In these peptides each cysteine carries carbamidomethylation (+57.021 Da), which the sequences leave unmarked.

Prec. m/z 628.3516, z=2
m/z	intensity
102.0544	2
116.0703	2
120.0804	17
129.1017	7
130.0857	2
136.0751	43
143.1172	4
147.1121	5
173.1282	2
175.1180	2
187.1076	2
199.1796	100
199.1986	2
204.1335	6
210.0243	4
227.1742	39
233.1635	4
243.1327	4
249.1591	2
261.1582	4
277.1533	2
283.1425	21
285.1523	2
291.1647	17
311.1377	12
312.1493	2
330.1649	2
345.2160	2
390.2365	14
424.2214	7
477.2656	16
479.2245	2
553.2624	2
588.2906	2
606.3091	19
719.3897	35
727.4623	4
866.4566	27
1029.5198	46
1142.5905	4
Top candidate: LIYFLESVSGK 0.99
Calculated mass: 1254.6860 Da
Error: +2.1 ppm
Explained intensity: 94%
Bond coverage: 9 of 10
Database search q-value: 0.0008
Source protein: Cortexillin-2 (ctxB, Q550R2)
Location: 44-54
Organism: Dictyostelium discoideum
Stretches of unproven order: none
Labelled peaks: 199.1796 = a2 | 1029.5198 = y9 | 136.0751 = imm. Y | 227.1742 = b2 | 719.3897 = y7 | 866.4566 = b7 | 283.1425 = int. YF-CO | 606.3091 = y6 | 120.0804 = imm. F | 291.1647 = y3 | 477.2656 = y5 | 390.2365 = b3 | 311.1377 = int. YF | 424.2214 = int. IYF | 129.1017 = y1-H2O | 204.1335 = y2 | 147.1121 = y1 | 243.1327 = int. LE | 233.1635 = int. FL-CO | 261.1582 = int. FL | 249.1591 = int. IY-CO | 130.0857 = y1-NH3 | 553.2624 = int. YFLE | 187.1076 = y2-NH3 | 330.1649 = int. LES | 588.2906 = y6-H2O | 277.1533 = int. IY | 102.0544 = imm. E

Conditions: Species in the dataset: Dictyostelium discoideum and Salmonella enterica subsp. enterica serovar Typhimurium str. 14028S. Conditions of this sample: fraction: gel slice 5. The peptides come from proteins digested with trypsin. MS/MS on Q Exactive, fragmentation by HCD.